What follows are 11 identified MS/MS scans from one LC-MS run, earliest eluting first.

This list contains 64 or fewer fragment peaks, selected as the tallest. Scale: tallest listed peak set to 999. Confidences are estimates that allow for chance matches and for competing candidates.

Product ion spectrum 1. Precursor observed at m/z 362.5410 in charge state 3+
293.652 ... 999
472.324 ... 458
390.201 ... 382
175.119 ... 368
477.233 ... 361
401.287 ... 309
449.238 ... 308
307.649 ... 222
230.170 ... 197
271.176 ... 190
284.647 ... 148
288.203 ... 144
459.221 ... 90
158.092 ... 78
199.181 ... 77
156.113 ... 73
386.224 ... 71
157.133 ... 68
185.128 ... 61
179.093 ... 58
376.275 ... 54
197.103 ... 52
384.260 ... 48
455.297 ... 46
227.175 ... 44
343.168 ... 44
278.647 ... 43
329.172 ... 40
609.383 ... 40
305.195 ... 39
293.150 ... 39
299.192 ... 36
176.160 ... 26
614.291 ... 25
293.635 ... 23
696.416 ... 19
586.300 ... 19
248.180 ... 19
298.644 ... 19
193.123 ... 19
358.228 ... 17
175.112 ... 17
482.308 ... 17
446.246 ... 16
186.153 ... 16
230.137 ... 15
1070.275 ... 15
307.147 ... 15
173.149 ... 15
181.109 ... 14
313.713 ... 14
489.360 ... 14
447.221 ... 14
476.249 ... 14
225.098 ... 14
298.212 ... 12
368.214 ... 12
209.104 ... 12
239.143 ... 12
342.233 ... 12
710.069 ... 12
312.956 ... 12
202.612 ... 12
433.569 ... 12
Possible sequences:
1. (tmt)-C(cam)SHALIR (secure, 99%)
Fragment annotation: 157.133 -> int AL-CO, 158.092 -> y1-NH3, 175.119 -> y1, 181.109 -> int HA-CO, 185.128 -> int AL, 197.103 -> int SH-CO, 199.181 -> int LI-CO, 209.104 -> int HA, 225.098 -> int SH, 227.175 -> int LI, 230.170 -> tag ion, 271.176 -> y2-NH3, 288.203 -> y2, 298.212 -> int ALI, 298.644 -> b3-H2O++, 305.195 -> y5++, 307.649 -> b3++, 343.168 -> b4++, 384.260 -> y3-NH3, 390.201 -> b1, 401.287 -> y3, 449.238 -> a2, 455.297 -> y4-NH3, 459.221 -> b2-H2O, 472.324 -> y4, 477.233 -> b2, 586.300 -> a3, 609.383 -> y5, 614.291 -> b3, 696.416 -> y6

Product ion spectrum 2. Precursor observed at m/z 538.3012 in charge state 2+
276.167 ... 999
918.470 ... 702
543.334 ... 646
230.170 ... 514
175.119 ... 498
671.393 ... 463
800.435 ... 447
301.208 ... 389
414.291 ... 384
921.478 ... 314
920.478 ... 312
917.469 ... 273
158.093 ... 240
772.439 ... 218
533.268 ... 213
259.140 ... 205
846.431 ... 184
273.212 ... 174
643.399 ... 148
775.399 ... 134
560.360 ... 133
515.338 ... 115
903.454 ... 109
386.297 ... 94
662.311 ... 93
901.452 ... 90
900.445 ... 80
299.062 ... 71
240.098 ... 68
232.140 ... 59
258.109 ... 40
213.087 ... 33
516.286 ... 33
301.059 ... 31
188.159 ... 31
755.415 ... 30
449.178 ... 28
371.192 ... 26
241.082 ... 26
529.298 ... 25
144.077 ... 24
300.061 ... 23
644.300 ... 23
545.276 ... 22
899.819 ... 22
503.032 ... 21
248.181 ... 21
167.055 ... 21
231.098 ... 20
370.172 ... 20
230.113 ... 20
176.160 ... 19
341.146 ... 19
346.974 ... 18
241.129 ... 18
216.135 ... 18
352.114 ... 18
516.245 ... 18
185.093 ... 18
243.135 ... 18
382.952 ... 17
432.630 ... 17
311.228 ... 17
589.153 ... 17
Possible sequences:
1. (tmt)-ALEQETR (secure, 99%)
Fragment annotation: 158.093 -> y1-NH3, 175.119 -> y1, 213.087 -> int ET-H2O, 230.113 -> int EQ-CO, 230.170 -> tag ion, 231.098 -> int ET, 240.098 -> int EQ-H2O, 243.135 -> int LE, 258.109 -> int EQ, 259.140 -> y2-NH3, 273.212 -> a1, 276.167 -> y2, 301.208 -> b1, 371.192 -> int LEQ, 386.297 -> a2, 414.291 -> b2, 515.338 -> a3, 516.245 -> y4-NH3, 529.298 -> p-H2O++, 533.268 -> y4, 543.334 -> b3, 643.399 -> a4, 644.300 -> y5-H2O, 662.311 -> y5, 671.393 -> b4, 772.439 -> a5, 775.399 -> y6, 800.435 -> b5

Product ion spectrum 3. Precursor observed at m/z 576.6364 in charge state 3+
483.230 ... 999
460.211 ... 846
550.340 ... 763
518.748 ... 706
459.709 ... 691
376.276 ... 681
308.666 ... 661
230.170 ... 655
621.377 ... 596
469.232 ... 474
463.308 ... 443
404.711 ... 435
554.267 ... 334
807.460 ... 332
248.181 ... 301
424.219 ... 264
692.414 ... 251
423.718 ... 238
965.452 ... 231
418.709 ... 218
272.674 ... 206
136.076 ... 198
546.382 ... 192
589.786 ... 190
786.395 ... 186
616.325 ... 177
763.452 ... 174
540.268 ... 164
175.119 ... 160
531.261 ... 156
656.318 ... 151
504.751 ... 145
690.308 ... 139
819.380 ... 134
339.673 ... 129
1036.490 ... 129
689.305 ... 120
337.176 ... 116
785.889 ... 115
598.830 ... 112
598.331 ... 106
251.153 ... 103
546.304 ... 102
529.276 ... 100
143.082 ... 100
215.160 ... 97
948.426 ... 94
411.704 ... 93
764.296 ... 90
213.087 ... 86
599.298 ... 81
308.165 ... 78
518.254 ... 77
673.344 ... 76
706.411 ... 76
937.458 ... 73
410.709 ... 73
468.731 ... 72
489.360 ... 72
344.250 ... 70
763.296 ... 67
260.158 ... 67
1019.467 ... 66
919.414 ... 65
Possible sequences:
1. (tmt)-RDDGYEAAASSK(tmt) (secure, 99%)
Fragment annotation: 136.076 -> Imm-Y, 143.082 -> int AA, 230.170 -> tag ion, 251.153 -> b2++, 308.666 -> b3++, 337.176 -> b4++, 376.276 -> y1, 418.709 -> b5++, 463.308 -> y2, 483.230 -> b6++, 518.748 -> b7++, 550.340 -> y3, 554.267 -> b8++, 589.786 -> b9++, 599.298 -> b3-NH3, 616.325 -> b3, 621.377 -> y4, 656.318 -> b4-NH3, 673.344 -> b4, 692.414 -> y5, 763.452 -> y6, 819.380 -> b5-NH3, 937.458 -> a6, 948.426 -> b6-NH3, 965.452 -> b6, 1019.467 -> b7-NH3, 1036.490 -> b7

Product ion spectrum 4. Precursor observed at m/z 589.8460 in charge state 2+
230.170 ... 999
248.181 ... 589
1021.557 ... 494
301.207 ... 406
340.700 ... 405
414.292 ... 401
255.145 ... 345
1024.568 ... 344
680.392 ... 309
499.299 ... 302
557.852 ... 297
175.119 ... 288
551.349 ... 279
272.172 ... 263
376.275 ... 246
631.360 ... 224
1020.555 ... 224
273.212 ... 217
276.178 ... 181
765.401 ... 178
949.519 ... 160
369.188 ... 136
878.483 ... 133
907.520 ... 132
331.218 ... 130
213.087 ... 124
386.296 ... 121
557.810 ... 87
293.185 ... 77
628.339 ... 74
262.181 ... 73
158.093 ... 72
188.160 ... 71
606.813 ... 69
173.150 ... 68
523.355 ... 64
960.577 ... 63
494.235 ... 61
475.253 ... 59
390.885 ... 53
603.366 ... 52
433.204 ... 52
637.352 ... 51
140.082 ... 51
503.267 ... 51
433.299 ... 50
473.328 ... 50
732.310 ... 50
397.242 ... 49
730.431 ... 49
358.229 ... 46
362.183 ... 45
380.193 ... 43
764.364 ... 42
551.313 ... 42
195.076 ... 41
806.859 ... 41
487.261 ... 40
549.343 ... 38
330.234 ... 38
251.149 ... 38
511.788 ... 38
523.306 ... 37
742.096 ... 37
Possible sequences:
1. (tmt)-ALHELNPR (secure, 99%)
Fragment annotation: 158.093 -> y1-NH3, 175.119 -> y1, 230.170 -> tag ion, 251.149 -> int LH, 255.145 -> y2-NH3, 272.172 -> y2, 273.212 -> a1, 301.207 -> b1, 340.700 -> b4++, 362.183 -> int LHE-H2O, 369.188 -> y3-NH3, 380.193 -> int LHE, 386.296 -> a2, 397.242 -> b5++, 414.292 -> b2, 494.235 -> int HELN, 499.299 -> y4, 523.355 -> a3, 551.349 -> b3, 628.339 -> y5, 680.392 -> b4, 765.401 -> y6, 878.483 -> y7, 907.520 -> b6

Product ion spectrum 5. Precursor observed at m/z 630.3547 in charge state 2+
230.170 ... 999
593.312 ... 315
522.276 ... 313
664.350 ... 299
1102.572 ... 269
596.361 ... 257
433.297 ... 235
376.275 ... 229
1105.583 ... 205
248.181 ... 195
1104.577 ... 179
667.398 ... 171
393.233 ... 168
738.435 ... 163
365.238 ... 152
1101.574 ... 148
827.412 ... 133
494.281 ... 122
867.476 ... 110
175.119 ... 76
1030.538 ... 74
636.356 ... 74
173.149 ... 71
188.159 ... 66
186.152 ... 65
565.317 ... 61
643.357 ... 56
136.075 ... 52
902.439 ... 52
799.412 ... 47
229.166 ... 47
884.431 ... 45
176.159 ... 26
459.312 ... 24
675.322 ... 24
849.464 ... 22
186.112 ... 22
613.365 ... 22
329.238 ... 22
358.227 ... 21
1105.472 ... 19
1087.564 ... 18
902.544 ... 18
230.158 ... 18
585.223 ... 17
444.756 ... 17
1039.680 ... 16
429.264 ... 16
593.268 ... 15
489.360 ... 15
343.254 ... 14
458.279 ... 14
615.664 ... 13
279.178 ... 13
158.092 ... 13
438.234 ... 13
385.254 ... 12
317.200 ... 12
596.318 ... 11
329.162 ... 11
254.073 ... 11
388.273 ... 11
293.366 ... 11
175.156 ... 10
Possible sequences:
1. (tmt)-YEAAYGK(tmt) (secure, 99%)
Fragment annotation: 136.075 -> Imm-Y, 230.170 -> tag ion, 365.238 -> a1, 376.275 -> y1, 393.233 -> b1, 433.297 -> y2, 494.281 -> a2, 522.276 -> b2, 565.317 -> a3, 593.312 -> b3, 596.361 -> y3, 636.356 -> a4, 664.350 -> b4, 667.398 -> y4, 738.435 -> y5, 799.412 -> a5, 827.412 -> b5, 849.464 -> y6-H2O, 867.476 -> y6, 884.431 -> b6

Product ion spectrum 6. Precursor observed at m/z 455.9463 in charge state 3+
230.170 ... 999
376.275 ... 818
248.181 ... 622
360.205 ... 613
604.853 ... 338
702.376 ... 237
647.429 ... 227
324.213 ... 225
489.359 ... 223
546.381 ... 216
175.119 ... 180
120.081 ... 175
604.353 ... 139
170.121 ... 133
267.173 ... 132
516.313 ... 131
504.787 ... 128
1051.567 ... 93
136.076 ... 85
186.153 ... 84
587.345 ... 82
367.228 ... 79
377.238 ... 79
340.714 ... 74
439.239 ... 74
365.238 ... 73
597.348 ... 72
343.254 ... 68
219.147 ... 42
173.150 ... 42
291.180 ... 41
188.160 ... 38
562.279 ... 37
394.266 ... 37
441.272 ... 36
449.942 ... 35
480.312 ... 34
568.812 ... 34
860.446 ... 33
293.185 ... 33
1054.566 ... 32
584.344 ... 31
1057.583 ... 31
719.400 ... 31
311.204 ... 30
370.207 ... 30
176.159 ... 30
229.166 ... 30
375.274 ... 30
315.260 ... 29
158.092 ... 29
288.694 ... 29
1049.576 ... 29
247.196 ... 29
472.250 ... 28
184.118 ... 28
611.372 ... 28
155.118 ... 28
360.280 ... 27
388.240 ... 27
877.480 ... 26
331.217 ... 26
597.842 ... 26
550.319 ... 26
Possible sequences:
1. (tmt)-FRADTGLK(tmt) (secure, 99%)
Fragment annotation: 120.081 -> Imm-F, 230.170 -> tag ion, 267.173 -> b2++, 360.205 -> b4++, 376.275 -> y1, 377.238 -> b1, 439.239 -> b6++, 449.942 -> p-H2O+++, 489.359 -> y2, 516.313 -> b2-NH3, 546.381 -> y3, 587.345 -> b3-NH3, 647.429 -> y4, 702.376 -> b4-NH3, 719.400 -> b4, 860.446 -> b6-NH3, 877.480 -> b6

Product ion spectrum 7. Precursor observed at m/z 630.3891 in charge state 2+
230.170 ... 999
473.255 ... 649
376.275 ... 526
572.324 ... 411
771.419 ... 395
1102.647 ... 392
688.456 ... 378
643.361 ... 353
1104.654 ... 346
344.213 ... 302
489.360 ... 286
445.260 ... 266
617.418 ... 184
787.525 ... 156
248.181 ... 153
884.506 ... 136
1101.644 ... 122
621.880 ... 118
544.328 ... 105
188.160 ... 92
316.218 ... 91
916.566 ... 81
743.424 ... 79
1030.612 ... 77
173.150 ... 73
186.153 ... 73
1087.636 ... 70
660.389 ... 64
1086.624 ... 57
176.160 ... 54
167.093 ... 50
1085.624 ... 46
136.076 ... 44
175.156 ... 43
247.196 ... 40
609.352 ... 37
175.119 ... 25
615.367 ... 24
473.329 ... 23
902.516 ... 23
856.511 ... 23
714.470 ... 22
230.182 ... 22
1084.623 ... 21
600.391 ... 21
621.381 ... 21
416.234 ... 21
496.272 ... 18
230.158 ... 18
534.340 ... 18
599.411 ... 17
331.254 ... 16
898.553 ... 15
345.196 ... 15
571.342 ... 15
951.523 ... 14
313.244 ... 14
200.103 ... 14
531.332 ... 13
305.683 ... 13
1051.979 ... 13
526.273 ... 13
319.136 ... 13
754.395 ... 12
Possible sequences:
1. (tmt)-NEVAQLK(tmt) (secure, 99%)
Fragment annotation: 200.103 -> int AQ, 230.170 -> tag ion, 316.218 -> a1, 344.213 -> b1, 376.275 -> y1, 445.260 -> a2, 473.255 -> b2, 489.360 -> y2, 544.328 -> a3, 572.324 -> b3, 599.411 -> y3-H2O, 600.391 -> y3-NH3, 615.367 -> a4, 617.418 -> y3, 621.381 -> p-H2O++, 621.880 -> p-NH3++, 643.361 -> b4, 688.456 -> y4, 743.424 -> a5, 754.395 -> b5-NH3, 771.419 -> b5, 787.525 -> y5, 856.511 -> a6, 884.506 -> b6, 898.553 -> y6-H2O, 916.566 -> y6

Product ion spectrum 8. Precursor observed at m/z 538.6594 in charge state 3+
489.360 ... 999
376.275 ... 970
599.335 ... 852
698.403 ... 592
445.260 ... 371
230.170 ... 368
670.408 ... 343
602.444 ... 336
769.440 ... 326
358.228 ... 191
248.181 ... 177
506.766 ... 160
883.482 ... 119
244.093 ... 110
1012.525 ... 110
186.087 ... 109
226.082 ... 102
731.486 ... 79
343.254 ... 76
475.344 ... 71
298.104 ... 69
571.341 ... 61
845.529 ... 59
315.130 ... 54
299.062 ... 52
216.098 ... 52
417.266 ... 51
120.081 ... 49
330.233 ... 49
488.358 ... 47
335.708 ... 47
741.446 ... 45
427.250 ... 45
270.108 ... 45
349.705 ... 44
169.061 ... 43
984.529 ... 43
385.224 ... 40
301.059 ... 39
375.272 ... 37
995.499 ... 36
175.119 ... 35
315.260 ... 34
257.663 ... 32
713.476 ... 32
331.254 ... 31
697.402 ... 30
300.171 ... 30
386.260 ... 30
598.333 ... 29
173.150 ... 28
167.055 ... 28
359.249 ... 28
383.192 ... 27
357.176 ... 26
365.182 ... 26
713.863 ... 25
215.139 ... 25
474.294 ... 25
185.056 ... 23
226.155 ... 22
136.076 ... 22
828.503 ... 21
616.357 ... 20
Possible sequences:
1. (tmt)-QSPGVANELLK(tmt) (secure, 99%)
Fragment annotation: 186.087 -> int AN, 216.098 -> int NE-CO, 226.082 -> int NE-H2O, 230.170 -> tag ion, 244.093 -> int NE, 315.130 -> int ANE, 330.233 -> a1, 357.176 -> int NEL, 358.228 -> b1, 359.249 -> y1-NH3, 376.275 -> y1, 417.266 -> a2, 427.250 -> b2-H2O, 445.260 -> b2, 489.360 -> y2, 571.341 -> a4, 599.335 -> b4, 602.444 -> y3, 670.408 -> a5, 698.403 -> b5, 713.476 -> y4-H2O, 731.486 -> y4, 741.446 -> a6, 769.440 -> b6, 828.503 -> y5-NH3, 845.529 -> y5, 883.482 -> b7, 984.529 -> a8, 995.499 -> b8-NH3, 1012.525 -> b8

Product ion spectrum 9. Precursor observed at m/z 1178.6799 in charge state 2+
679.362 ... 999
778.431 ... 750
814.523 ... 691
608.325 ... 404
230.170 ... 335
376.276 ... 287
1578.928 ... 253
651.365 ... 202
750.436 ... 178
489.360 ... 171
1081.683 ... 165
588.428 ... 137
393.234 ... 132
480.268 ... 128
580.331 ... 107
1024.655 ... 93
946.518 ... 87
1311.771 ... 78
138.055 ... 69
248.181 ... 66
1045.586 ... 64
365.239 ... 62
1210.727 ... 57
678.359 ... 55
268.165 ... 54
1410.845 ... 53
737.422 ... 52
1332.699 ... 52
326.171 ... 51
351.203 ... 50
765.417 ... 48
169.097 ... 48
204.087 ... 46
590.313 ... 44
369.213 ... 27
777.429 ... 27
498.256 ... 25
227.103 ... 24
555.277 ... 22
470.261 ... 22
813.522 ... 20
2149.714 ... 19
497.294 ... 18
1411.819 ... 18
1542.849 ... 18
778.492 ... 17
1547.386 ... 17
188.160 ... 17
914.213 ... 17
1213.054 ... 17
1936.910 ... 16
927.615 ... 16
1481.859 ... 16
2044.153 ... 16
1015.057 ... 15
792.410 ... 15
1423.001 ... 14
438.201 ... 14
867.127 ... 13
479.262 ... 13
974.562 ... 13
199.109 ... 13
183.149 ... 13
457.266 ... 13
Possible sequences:
1. (tmt)-YSQAVPAVTEGPIPEVLK(tmt) (secure, 99%)
Fragment annotation: 169.097 -> int PA, 199.109 -> int PE-CO, 227.103 -> int PE, 230.170 -> tag ion, 268.165 -> int AVP, 326.171 -> int PEV, 365.239 -> a1, 369.213 -> int PAVT, 376.276 -> y1, 393.234 -> b1, 480.268 -> b2, 489.360 -> y2, 498.256 -> int PAVTE, 555.277 -> int PAVTEG, 580.331 -> a3, 588.428 -> y3, 590.313 -> b3-H2O, 608.325 -> b3, 651.365 -> a4, 679.362 -> b4, 750.436 -> a5, 778.431 -> b5, 814.523 -> y5, 927.615 -> y6, 946.518 -> b7, 1024.655 -> y7, 1045.586 -> b8, 1081.683 -> y8, 1210.727 -> y9, 1311.771 -> y10, 1332.699 -> b11, 1410.845 -> y11, 1542.849 -> b13, 1578.928 -> y13

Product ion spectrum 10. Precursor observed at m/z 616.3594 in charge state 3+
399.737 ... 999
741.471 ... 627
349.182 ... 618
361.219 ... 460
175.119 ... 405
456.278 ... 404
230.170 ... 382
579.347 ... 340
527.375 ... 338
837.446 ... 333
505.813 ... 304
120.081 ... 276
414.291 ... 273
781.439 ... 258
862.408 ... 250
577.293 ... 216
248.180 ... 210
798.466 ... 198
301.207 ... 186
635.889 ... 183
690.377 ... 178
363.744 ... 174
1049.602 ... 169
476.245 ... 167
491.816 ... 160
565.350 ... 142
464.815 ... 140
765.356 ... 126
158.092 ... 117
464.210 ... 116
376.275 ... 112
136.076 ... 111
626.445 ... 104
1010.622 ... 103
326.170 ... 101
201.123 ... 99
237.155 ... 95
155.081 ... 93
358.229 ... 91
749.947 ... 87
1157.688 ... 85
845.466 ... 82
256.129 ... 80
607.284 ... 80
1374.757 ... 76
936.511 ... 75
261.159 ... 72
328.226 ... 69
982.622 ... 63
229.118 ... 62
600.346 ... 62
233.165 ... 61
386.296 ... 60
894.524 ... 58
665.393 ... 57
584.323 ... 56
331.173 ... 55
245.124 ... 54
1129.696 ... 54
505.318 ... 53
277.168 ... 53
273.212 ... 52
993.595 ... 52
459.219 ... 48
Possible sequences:
1. (tmt)-SRPLDLVFIIDSSR (secure, 99%)
Fragment annotation: 120.081 -> Imm-F, 158.092 -> y1-NH3, 175.119 -> y1, 201.123 -> int LD-CO, 229.118 -> int LD, 230.170 -> tag ion, 233.165 -> int FI-CO, 237.155 -> b2++, 245.124 -> y2-NH3, 261.159 -> int FI, 277.168 -> b3-NH3++, 326.170 -> int PLD, 331.173 -> y3-H2O, 349.182 -> y3, 399.737 -> b5++, 456.278 -> b6++, 464.210 -> y4, 505.813 -> b7++, 577.293 -> y5, 579.347 -> b8++, 635.889 -> b9++, 690.377 -> y6, 749.947 -> b11++, 781.439 -> b5-NH3, 798.466 -> b5, 837.446 -> y7, 894.524 -> b6-NH3, 936.511 -> y8, 982.622 -> a7, 993.595 -> b7-NH3, 1010.622 -> b7, 1049.602 -> y9, 1129.696 -> a8, 1157.688 -> b8, 1374.757 -> y12
Another precursor seems to contribute: (tmt)-AILVDLEPGTMDSVR, 3+, precursor 615.67. Ions: 361.219 -> y3, 414.291 -> b2, 476.245 -> y4, 527.375 -> b3, 607.284 -> y5, 626.445 -> b4, 741.471 -> b5, 765.356 -> y7, 862.408 -> y8

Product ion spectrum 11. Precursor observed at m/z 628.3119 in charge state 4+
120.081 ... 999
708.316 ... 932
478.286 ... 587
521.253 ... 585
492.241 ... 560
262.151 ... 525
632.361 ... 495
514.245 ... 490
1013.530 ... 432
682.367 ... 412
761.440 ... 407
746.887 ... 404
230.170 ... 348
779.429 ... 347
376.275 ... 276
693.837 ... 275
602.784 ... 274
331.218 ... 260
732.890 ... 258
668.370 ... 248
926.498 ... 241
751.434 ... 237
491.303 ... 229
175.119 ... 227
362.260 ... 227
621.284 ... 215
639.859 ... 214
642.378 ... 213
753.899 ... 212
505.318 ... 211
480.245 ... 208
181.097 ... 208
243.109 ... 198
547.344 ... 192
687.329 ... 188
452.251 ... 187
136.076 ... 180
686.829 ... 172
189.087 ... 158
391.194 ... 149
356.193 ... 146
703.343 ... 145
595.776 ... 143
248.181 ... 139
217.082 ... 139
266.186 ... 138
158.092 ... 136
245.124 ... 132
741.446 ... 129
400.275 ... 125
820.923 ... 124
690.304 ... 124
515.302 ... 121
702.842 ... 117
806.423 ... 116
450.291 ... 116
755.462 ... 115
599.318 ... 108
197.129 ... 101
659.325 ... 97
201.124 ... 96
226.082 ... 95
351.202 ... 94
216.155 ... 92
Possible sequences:
1. (tmt)-TFPGFFSPM(ox)LGEFVSETESR (probable, 90%)
Fragment annotation: 120.081 -> Imm-F, 158.092 -> y1-NH3, 175.119 -> y1, 189.087 -> int SE-CO, 217.082 -> int SE, 230.170 -> tag ion, 245.124 -> y2-NH3, 262.151 -> y2, 331.218 -> b1, 391.194 -> y3, 450.291 -> a2, 478.286 -> b2, 492.241 -> y4, 547.344 -> a3, 621.284 -> y5, 632.361 -> b4, 690.304 -> y6-H2O, 708.316 -> y6, 751.434 -> a5, 779.429 -> b5, 926.498 -> b6, 1013.530 -> b7

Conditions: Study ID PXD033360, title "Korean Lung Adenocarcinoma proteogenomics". Organism of origin: Homo sapiens. Recorded for this sample: material: lung tissue; clinical group: never-smoker lung adenocarcinoma without EGFR or ALK alteration; extract: tryptic peptides, high-pH reversed-phase fraction, global proteome; fraction: 17. Digest: trypsin. Instrument and fragmentation method: Q Exactive, HCD.